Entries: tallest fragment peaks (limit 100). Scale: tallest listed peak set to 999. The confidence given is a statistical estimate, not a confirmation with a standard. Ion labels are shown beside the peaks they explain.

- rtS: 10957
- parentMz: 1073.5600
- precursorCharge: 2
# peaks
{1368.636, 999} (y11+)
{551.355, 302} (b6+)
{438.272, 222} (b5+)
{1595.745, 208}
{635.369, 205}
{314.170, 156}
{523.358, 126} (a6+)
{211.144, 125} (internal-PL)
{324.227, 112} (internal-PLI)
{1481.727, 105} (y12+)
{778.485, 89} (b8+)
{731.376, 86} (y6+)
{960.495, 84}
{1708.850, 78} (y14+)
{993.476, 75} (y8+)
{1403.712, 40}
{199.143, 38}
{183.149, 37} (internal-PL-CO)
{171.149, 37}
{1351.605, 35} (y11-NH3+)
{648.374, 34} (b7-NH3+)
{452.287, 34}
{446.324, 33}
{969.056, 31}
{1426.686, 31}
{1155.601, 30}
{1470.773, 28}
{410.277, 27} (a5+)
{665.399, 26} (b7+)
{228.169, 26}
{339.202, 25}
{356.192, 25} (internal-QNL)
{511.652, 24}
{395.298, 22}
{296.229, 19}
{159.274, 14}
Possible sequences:
1. AGVPLINIPFMFDQNLNSR (90%)
Mods: none; Formula: C97H152N26O27S; Theoretical neutral mass: 2145.1041 Da; Precursor mass error: +0.6 ppm; Explained intensity: 70%; Cleavages seen: 6 of 18; Stretches of unproven order: A1-L5, P9-M11, F12-D13, Q14-R19

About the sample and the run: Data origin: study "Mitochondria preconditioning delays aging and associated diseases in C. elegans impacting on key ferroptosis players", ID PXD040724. The sample originates from Caenorhabditis elegans. Experimental condition: material: whole worms; extract: tryptic digest of worm lysate. The protease here was trypsin. Recorded on Q Exactive.